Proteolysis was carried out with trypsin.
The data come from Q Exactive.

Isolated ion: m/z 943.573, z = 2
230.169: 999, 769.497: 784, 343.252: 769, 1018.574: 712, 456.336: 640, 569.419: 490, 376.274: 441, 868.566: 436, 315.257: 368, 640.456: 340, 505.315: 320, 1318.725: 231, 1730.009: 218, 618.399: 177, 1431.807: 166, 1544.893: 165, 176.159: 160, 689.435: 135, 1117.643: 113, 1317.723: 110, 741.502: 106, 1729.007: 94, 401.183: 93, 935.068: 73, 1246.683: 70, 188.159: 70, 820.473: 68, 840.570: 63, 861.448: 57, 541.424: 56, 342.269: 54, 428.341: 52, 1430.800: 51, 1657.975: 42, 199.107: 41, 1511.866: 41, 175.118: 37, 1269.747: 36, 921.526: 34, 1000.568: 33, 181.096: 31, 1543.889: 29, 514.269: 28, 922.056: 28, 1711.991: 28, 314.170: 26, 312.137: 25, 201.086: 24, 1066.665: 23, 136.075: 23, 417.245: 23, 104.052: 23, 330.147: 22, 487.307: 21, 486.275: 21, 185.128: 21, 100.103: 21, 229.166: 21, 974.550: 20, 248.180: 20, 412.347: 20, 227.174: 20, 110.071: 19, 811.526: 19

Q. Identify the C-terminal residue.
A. It is lysine (K).

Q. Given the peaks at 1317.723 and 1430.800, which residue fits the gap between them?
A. The two peaks differ by 113.077; this matches leucine or isoleucine (L/I), residue mass 113.084.

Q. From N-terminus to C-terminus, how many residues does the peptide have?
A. Residues: 13.

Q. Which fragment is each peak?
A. 376.274 is y1, 505.315 is y2, 618.399 is y3, 689.435 is y4, 820.473 is y5, 921.526 is y6, 1018.574 is y7, 1117.643 is y8, 1246.683 is y9, 1317.723 is y10, 1430.800 is y11, 1543.889 is y12, 343.252 is b1, 456.336 is b2, 569.419 is b3, 640.456 is b4, 769.497 is b5, 868.566 is b6, 1066.665 is b8, 487.307 is y2-H2O, 1000.568 is y7-H2O, 315.257 is a1, 428.341 is a2, 541.424 is a3, 741.502 is a5, 840.570 is a6, 181.096 is PT-H2O internal, 185.128 is LA internal, 199.107 is PT internal, 201.086 is AE internal, 227.174 is LL internal, 312.137 is PTM-H2O internal, 314.170 is LAE internal, 330.147 is PTM internal, 401.183 is PTMA internal, 514.269 is PTMAI internal, 104.052 is imm(M), 230.169 is whole tag

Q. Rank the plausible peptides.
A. (tmt)-ILLAEVPTMAIEK(tmt) (99%)

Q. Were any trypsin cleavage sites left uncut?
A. None were missed.

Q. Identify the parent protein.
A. DNA-directed RNA polymerases I and III subunit RPAC1 (NEMVEDRAFT_v1g122262, A7SL38), residues 76 to 88.

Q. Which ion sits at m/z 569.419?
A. The signal at m/z 569.419 is annotated b3: the first 3 residues (ILL), charge 1+.